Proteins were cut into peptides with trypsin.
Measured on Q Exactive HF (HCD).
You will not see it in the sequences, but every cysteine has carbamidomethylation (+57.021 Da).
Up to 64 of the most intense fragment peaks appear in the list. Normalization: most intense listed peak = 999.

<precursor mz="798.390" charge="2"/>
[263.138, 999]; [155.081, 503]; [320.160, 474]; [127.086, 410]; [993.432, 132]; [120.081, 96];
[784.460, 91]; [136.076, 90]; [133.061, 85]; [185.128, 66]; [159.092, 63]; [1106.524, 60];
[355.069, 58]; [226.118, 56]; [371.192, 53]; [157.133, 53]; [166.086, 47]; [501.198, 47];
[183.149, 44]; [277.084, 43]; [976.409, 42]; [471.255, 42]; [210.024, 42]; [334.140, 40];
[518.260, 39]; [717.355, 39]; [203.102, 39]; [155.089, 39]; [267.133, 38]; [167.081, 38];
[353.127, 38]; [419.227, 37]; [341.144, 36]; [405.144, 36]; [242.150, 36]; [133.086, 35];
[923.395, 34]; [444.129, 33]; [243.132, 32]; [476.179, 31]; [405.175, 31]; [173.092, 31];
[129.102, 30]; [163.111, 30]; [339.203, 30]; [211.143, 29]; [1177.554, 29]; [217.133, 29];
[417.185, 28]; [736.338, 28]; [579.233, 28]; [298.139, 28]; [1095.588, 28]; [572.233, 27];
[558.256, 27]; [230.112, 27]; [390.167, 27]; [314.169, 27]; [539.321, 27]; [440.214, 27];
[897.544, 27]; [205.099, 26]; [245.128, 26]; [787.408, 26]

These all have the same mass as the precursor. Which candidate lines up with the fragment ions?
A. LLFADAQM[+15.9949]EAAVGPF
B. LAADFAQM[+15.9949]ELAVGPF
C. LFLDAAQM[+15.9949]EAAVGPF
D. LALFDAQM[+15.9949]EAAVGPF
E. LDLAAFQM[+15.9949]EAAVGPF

B; LAADFAQM[+15.9949]ELAVGPF.

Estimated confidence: 99%
Interpreted peaks:
mz,ion
166.086,y(1)
263.138,y(2)
320.160,y(3)
419.227,y(4)
185.128,b(2)
371.192,b(4)
518.260,b(5)
717.355,b(7)
993.432,b(9)
1106.524,b(10)
1177.554,b(11)
245.128,y(2)-H2O
976.409,b(9)-NH3
157.133,a(2)
127.086,internal GP-CO
155.081,internal GP
243.132,internal EL
277.084,internal M[+15.9949]E
314.169,internal ELA
334.140,internal ADF
390.167,internal M[+15.9949]EL
405.144,internal QM[+15.9949]E
405.175,internal AADF
476.179,internal AQM[+15.9949]E
120.081,F immonium